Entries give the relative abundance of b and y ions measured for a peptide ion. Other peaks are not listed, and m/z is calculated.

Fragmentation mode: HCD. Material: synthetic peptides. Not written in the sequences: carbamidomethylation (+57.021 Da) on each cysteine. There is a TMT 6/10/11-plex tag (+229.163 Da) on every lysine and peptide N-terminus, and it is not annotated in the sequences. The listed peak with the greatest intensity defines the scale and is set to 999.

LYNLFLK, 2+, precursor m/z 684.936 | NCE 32
343.254 949 b1
376.276 739 y1
489.360 529 y2
506.318 500 b2
620.361 549 b3
636.428 749 y3
733.445 529 b4
749.512 350 y4
863.555 569 y5
880.513 579 b5
993.597 410 b6
1026.619 999 y6

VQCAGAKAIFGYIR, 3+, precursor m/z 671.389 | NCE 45
175.119 999 y1
288.203 80 y2
329.239 450 b1
451.266 40 y3
457.297 280 b2
508.288 200 y4
587.344 340 b7++
598.871 20 y8++
617.328 200 b3
622.863 400 b8++
655.356 150 y5
662.901 40 y10++
679.405 160 b9++
688.365 100 b4
698.419 40 y11++
745.386 250 b5
752.939 70 b10++
768.440 130 y6
778.434 70 y12++
781.450 110 b11++
816.424 200 b6
839.477 160 y7
842.464 70 y13++
919.524 40 b13++
1324.794 60 y10
1395.831 40 y11
1555.862 40 y12

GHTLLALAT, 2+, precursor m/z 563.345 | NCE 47
120.066 120 y1
191.103 60 y2
287.192 100 b1
319.695 460 b4++
376.237 130 b5++
411.755 20 b6++
424.251 649 b2
525.298 999 b3
638.382 749 b4
751.466 310 b5
822.503 80 b6